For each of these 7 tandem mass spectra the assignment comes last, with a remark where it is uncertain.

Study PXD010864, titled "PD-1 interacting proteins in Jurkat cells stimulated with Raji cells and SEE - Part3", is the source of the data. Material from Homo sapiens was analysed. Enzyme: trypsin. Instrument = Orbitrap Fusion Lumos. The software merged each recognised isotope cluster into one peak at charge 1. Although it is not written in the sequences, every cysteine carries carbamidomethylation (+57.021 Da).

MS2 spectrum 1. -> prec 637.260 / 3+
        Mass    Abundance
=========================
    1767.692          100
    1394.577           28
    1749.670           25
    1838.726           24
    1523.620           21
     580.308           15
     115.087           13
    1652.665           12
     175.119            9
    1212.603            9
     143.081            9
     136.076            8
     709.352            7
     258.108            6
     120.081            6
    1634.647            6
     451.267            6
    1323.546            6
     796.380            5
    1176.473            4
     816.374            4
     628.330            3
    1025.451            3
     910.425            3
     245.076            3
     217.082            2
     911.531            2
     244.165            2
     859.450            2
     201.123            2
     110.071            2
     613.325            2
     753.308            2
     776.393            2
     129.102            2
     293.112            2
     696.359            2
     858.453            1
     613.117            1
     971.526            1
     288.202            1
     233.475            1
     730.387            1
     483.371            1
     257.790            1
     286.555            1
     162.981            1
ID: AADEEAFEDNSEEYIR + a sodium ion in place of a proton (+21.982 Da) (site open), fairly confident, 90%
Ion assignments: a2 = 115.087; F immonium = 120.081; Y immonium = 136.076; b2 = 143.081; y1 = 175.119; int(SE) = 217.082; int(DE) = 245.076; b3 = 258.108; y2 = 288.202; int(EY) = 293.112; y3 = 451.267; y4 = 580.308; y5 = 709.352; y12-18^2 = 753.308; y6 = 796.380; y7 = 910.425; y8 = 1025.451; y9 = 1176.473; y10 = 1323.546; y11 = 1394.577; y12 = 1523.620; y13-18 = 1634.647; y13 = 1652.665; y14-18 = 1749.670; y14 = 1767.692; y15 = 1838.726

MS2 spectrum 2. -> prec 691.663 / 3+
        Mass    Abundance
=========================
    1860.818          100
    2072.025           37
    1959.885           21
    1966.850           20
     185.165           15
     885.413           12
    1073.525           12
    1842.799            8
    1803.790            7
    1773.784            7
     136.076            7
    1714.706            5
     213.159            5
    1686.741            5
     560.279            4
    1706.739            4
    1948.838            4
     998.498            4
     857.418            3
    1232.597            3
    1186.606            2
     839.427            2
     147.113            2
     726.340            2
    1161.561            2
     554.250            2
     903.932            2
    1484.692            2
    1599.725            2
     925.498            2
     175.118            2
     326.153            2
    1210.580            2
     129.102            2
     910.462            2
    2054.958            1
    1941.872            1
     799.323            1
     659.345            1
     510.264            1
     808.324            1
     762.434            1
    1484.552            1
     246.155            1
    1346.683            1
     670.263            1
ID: IVSSSDVGHDEYSTQSLVK with a sodium ion in place of a proton (+21.982 Da) (unlocalised), fairly confident, 90%
Ion assignments: y1-18 = 129.102; Y immonium = 136.076; y1 = 147.113; a2 = 185.165; b2 = 213.159; y7 = 762.434; y8 = 925.498; y13 = 1484.692; y14 = 1599.725; y15 = 1686.741; b16 = 1714.706; y16 = 1773.784; y17-18 = 1842.799; y17 = 1860.818; y18-18 = 1941.872; y18 = 1959.885

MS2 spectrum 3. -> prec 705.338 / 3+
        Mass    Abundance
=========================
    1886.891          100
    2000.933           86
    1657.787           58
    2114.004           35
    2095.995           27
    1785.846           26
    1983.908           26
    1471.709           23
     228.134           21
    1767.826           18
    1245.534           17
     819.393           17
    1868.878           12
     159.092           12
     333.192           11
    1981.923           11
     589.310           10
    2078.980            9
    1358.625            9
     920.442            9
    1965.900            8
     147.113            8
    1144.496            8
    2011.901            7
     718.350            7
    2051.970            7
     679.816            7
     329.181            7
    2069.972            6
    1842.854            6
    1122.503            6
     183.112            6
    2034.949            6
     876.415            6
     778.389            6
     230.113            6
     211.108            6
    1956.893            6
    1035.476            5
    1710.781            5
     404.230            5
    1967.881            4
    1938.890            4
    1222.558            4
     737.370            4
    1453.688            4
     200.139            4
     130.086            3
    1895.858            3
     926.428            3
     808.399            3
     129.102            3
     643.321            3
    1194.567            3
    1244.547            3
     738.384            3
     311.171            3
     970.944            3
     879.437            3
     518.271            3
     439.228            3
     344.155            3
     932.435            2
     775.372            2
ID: INTQWLLTS[Phospho]GTTEANAWK, tentative, 55%; alternatively INTQWLLT[Phospho]SGTTEANAWK, tentative, 45%
Too few site-determining ions to place the modification firmly.
Ion assignments (best match): y1-18 = 129.102; y1-17 = 130.086; y1 = 147.113; W immonium = 159.092; a2 = 200.139; b2-17 = 211.108; b2 = 228.134; int(TQ) = 230.113; b3-18 = 311.171; b3 = 329.181; y2 = 333.192; int(NTQ) = 344.155; y3 = 404.230; b4-18 = 439.228; y4 = 518.271; y5 = 589.310; b5 = 643.321; y12^2 = 679.816; y6 = 718.350; b6-18 = 738.384; y7 = 819.393; y8 = 920.442; b10 = 1194.567; y11 = 1245.534; y12 = 1358.625; y13-18 = 1453.688; y13 = 1471.709; y14 = 1657.787; b15 = 1710.781; y15-18 = 1767.826; y15 = 1785.846; y16-18 = 1868.878; y16 = 1886.891; b17 = 1967.881; y17-17 = 1983.908; y17 = 2000.933; precursor = 2114.004

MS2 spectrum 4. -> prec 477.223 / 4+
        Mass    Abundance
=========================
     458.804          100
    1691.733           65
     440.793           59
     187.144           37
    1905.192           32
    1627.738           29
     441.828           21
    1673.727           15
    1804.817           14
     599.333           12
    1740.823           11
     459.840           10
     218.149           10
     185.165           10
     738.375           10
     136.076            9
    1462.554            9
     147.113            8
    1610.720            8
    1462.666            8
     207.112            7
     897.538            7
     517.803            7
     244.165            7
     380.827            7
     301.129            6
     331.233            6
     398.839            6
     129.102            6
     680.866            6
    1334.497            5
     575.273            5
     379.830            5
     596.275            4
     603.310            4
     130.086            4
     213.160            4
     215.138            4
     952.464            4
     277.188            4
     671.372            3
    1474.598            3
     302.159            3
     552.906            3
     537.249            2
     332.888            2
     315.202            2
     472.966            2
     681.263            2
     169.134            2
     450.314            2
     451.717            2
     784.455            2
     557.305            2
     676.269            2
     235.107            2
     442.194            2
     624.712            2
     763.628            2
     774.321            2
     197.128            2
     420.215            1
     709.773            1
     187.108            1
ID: TLNDM[Oxidation]RQEYEQLIAK, carrying a calcium ion in place of two protons (+37.947 Da) at an undetermined site, fairly confident, 90%
Ion assignments: y1-18 = 129.102; y1-17 = 130.086; Y immonium = 136.076; y1 = 147.113; a2 = 187.144; b2-18 = 197.128; b2 = 215.138; y2 = 218.149; y3 = 331.233; y7^2 = 451.717; precursor-17^4 = 472.966; b10 = 1334.497; b11 = 1462.554; y11 = 1462.666; y13-64 = 1627.738; y13-18 = 1673.727; y13 = 1691.733; y14-64 = 1740.823; y14 = 1804.817

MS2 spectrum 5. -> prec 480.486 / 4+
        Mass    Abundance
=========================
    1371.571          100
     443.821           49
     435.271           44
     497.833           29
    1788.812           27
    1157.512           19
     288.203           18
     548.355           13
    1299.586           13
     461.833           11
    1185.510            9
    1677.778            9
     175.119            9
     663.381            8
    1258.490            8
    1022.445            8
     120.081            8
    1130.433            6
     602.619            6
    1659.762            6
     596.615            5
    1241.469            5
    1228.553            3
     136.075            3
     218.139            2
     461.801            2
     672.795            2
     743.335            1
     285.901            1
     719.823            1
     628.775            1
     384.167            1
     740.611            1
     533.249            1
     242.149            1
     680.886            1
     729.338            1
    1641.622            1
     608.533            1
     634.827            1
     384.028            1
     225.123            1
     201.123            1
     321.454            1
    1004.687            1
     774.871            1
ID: IQEGVESLAGYADIFLR plus a calcium ion in place of two protons (+37.947 Da), site not determined, fairly confident, 90%
Ion assignments: F immonium = 120.081; Y immonium = 136.075; y1 = 175.119; int(SL) = 201.123; y3^2 = 218.139; b2-17 = 225.123; b2 = 242.149; y2 = 288.203; y3 = 435.271; y4 = 548.355; y5 = 663.381; y14^2 = 774.871; b10 = 1022.445; a11 = 1157.512; b11 = 1185.510; b13 = 1371.571; y15-18 = 1659.762; y15 = 1677.778; y16-17 = 1788.812

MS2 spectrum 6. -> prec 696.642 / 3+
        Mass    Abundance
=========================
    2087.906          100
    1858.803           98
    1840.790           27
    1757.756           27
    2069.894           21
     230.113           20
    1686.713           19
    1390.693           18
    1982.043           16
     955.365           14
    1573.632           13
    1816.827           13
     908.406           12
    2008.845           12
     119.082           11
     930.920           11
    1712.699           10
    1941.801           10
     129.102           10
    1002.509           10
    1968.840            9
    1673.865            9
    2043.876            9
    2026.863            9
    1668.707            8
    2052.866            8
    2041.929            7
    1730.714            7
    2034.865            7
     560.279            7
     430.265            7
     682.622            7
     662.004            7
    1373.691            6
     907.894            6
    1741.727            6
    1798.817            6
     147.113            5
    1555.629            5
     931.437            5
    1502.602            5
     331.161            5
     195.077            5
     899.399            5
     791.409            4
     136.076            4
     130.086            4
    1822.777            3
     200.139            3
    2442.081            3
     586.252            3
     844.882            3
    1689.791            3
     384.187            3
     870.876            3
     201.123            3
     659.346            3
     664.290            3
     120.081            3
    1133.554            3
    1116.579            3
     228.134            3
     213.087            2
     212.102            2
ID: TQTAIASEDMPNTLTEAEK and a calcium ion in place of two protons (+37.947 Da), position not fixed by the fragments, fairly confident, 90%
Ion assignments: y1-18 = 129.102; y1-17 = 130.086; y1 = 147.113; b2-18 = 212.102; b2-17 = 213.087; b2 = 230.113; b3 = 331.161; b4-18 = 384.187; y7 = 791.409; y16-17^2 = 870.876; b9 = 955.365; y9 = 1002.509; y10 = 1133.554; y13 = 1502.602; y14-18 = 1555.629; y14 = 1573.632; y15-18 = 1668.707; y15 = 1686.713; b16 = 1741.727; y16 = 1757.756; y17-18 = 1840.790; y17 = 1858.803; b18 = 1941.801; y18-18 = 1968.840; precursor = 2087.906

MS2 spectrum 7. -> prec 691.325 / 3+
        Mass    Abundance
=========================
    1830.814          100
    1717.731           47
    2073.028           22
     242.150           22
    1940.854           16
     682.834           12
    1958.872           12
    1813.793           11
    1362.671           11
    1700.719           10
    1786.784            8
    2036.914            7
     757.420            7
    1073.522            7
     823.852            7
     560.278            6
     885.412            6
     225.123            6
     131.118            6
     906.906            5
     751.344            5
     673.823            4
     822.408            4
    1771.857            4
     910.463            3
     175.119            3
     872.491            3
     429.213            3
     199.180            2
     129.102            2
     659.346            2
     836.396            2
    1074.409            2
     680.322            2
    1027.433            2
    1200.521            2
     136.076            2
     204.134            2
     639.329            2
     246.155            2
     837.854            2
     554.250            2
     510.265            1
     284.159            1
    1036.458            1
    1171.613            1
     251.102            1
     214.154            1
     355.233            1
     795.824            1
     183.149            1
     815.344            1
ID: LQIASDENYKDPTNLQGK plus a calcium ion in place of two protons (+37.947 Da), site not determined, tentative, 40%
Ion assignments: y1-18 = 129.102; Y immonium = 136.076; y2 = 204.134; a2 = 214.154; b2-17 = 225.123; b2 = 242.150; b3 = 355.233; y11^2 = 639.329; y7 = 757.420; y14-17^2 = 815.344; y14^2 = 823.852; y16-18^2 = 906.906; b10 = 1200.521; y15-17 = 1700.719; y15 = 1717.731; y16-17 = 1813.793; y16 = 1830.814; y17-18 = 1940.854; y17 = 1958.872